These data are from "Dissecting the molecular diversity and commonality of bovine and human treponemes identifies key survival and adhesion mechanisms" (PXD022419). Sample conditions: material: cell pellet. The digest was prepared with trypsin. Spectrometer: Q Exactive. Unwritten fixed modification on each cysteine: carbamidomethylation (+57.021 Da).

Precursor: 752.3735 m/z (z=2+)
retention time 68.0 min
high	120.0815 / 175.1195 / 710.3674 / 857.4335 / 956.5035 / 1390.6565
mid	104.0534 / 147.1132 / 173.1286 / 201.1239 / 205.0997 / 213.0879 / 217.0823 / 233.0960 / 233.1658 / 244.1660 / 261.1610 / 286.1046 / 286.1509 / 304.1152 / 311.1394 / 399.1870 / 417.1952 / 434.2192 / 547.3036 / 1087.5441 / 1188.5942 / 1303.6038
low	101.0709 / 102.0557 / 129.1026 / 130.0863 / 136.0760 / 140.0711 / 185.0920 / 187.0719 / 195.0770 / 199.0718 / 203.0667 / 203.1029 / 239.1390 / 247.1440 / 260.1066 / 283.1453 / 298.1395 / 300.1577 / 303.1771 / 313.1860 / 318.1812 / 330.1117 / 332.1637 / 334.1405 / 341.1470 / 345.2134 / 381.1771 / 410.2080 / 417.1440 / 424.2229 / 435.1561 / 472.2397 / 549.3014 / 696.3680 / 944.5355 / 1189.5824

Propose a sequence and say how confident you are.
{"ISDTMVFYLMQR": 0.99}

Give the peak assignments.
immonium Q (101.0709), immonium M (104.0534), immonium F (120.0815), immonium Y (136.0760), a2 (173.1286), y1 (175.1195), internal DT-H2O (199.0718), b2 (201.1239), internal SD (203.0667), internal TM-CO (205.0997), internal DT (217.0823), internal TM (233.0960), internal VF (247.1440), internal MQ (260.1066), internal FY-CO (283.1453), internal SDT-H2O (286.1046), y2-NH3 (286.1509), b3-H2O (298.1395), y2 (303.1771), internal SDT (304.1152), internal FY (311.1394), internal TMV (332.1637), b4-H2O (399.1870), internal VFY (410.2080), b4 (417.1952), internal FYL (424.2229), y3 (434.2192), internal SDTM (435.1561), y4 (547.3036), y5 (710.3674), y6 (857.4335), y7 (956.5035), y8 (1087.5441), y9 (1188.5942), y11 (1390.6565)

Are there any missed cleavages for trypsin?
No site was missed.

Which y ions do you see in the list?
y1, y2, y3, y4, y5, y6, y7, y8, y9 and y11.

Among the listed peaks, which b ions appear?
b2 and b4.